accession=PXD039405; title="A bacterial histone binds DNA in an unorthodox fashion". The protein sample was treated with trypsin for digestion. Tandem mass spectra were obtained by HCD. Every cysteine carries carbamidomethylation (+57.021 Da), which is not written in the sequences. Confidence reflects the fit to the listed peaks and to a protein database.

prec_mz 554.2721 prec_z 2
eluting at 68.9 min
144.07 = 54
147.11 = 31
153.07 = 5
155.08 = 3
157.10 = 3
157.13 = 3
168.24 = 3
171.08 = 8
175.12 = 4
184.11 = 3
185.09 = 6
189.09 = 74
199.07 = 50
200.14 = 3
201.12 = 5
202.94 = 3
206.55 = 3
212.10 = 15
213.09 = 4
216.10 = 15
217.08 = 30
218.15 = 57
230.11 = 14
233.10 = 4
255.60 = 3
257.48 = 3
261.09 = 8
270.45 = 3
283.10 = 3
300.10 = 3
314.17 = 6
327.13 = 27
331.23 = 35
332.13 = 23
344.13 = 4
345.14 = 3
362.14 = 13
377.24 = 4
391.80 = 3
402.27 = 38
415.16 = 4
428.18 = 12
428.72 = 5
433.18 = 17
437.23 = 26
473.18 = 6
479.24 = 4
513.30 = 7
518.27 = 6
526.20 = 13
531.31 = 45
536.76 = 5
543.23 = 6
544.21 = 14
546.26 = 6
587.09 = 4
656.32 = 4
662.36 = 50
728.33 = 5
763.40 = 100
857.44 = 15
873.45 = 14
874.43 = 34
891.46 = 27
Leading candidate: DTQTMEALAK
ID confidence: likely, 70%
Close rivals: ESQTMEALAK (long shot, 20%)
Peak assignments for the leading candidate: y1 = 147.11; a2 = 189.09; b2-18 = 199.07; y2-18 = 200.14; y2-17 = 201.12; int(TQ-18) = 212.10; b2 = 217.08; y2 = 218.15; int(TQ) = 230.11; int(TM) = 233.10; int(ME) = 261.09; int(EAL) = 314.17; b3-18 = 327.13; y3 = 331.23; int(MEA) = 332.13; int(TME-18) = 344.13; b3 = 345.14; int(TME) = 362.14; y4 = 402.27; b4-18 = 428.18; int(TMEA) = 433.18; y8-18^2 = 437.23; y5-18 = 513.30; y5 = 531.31; y6 = 662.36; y7 = 763.40; y8-18 = 873.45; y8-17 = 874.43; y8 = 891.46